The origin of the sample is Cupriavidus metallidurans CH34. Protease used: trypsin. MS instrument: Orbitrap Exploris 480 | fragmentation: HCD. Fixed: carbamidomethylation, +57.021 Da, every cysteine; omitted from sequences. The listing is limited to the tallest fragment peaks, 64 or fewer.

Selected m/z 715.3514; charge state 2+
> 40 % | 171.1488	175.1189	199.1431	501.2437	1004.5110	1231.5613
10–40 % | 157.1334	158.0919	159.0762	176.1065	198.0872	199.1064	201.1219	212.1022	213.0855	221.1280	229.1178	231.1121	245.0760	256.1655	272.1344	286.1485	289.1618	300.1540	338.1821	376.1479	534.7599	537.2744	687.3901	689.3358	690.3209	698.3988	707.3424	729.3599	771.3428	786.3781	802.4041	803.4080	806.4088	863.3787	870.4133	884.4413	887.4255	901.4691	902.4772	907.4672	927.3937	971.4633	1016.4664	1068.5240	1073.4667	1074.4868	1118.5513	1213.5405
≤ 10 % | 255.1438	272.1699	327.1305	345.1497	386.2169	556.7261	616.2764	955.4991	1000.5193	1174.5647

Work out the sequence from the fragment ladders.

For precursor m/z 715.3514 and charge 2+: neutral mass 1428.688 Da.

Stepping through the y ions from the C-terminus, beginning from water plus a proton (19.018):
y1 175.1189: +156.1011 = R
y2 338.1821: +163.0632 = Y
y3 501.2437: +163.0616 = Y
y4 616.2764: +115.0327 = D
y5 729.3599: +113.0835 = L/I
y6 786.3781: +57.0182 = G
y7 887.4255: +101.0474 = T
y8 1016.4664: +129.0409 = E
y ion 1231.5613: +215.0949 = a gap (could be N + T, or Q + S, in either order)
Gap between the last y ion and the whole peptide (MH+): 198.13 = perhaps V + V

b series | from N-terminus | start H+ (1.007):
b2 199.1431: +198.1358 = perhaps V + V
b3 256.1655: +57.0224 = G

The complement of y 1016.4664 lies 158.07 from b 256.1655: a gap (could be A + S, or G + T, in either order)

Sequence with mass gaps: {198.1358}G{158.07}ETGLDYYR. L stands for leucine or isoleucine, which have the same mass.

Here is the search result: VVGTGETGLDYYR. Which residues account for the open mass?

198.1358: VV, 198.137 by calculation
158.07: TG, 158.069 by calculation
Peptide mass: 1428.689 Da (calculated).

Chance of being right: 0.99
Peak annotations:
ion	m/z
y1-17	158.0919
a2	171.1488
y1	175.1189
b2	199.1431
b3	256.1655
y2	338.1821
y3	501.2437
y4	616.2764
y5	729.3599
y6	786.3781
y7	887.4255
y8	1016.4664
y11-18	1213.5405
y11	1231.5613
Likely interfering peptide: LADEVVLTSDNPR, charge 2, m/z 714.87; its peaks: y2 272.1699, b3 300.1540, y3 386.2169, y7 802.4041, y8 901.4691